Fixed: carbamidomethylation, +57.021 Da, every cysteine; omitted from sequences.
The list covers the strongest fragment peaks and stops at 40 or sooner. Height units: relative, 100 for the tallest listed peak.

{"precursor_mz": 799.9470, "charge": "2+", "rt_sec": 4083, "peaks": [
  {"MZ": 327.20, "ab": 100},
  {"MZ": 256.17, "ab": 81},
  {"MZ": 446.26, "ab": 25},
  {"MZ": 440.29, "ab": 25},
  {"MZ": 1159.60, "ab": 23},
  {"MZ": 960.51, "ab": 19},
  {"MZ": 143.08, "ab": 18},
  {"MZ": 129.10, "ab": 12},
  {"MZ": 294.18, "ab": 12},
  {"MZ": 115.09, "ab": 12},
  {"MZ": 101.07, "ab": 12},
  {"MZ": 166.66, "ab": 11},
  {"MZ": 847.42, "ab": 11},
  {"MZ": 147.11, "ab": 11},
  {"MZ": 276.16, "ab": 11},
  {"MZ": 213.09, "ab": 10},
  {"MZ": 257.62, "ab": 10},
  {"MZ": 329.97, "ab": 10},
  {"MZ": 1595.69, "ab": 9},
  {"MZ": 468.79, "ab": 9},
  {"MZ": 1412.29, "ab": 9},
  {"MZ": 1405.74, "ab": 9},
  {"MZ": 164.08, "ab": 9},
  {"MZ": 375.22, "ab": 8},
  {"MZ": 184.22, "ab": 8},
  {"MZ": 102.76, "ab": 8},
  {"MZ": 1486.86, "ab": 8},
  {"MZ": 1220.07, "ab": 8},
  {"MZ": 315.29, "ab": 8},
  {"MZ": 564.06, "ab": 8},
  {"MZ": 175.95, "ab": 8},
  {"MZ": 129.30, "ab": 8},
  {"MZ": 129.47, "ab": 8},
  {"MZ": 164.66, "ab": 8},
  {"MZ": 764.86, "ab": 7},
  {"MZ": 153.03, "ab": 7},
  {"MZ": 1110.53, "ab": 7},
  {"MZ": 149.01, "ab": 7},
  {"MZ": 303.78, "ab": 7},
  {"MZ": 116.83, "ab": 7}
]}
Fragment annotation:
327.20,b3
256.17,b2
446.26,y4
440.29,b4
1159.60,y11
960.51,y9
143.08,b1
129.10,y1-H2O
115.09,a1
101.07,immonium Q
847.42,y8
147.11,y1
276.16,y2
375.22,y3
Proposed peptides:
#1 (+43.01)-VLALAQIENSAAVEK | confident, 99%
Modified residues: carbamylation on the N-terminus
Elemental formula: C69H119N19O24
Precursor error: +7.4 ppm
Matched intensity: 62%
Backbone bonds with an ion: 10 of 14
Species: Homo sapiens
Observed mass: 1597.879 Da

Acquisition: The sample derives from Homo sapiens. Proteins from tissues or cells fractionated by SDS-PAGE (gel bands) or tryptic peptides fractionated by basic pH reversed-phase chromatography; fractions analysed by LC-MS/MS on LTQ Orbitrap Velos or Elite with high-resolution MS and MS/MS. Experimental condition: clinical group: histologically normal; time: adult; material: lung; extract: basic reversed-phase peptide fractionation; method: basic reversed-phase fractionation, LTQ Orbitrap Velos; fraction: 16. For these spectra the fragmentation method was HCD.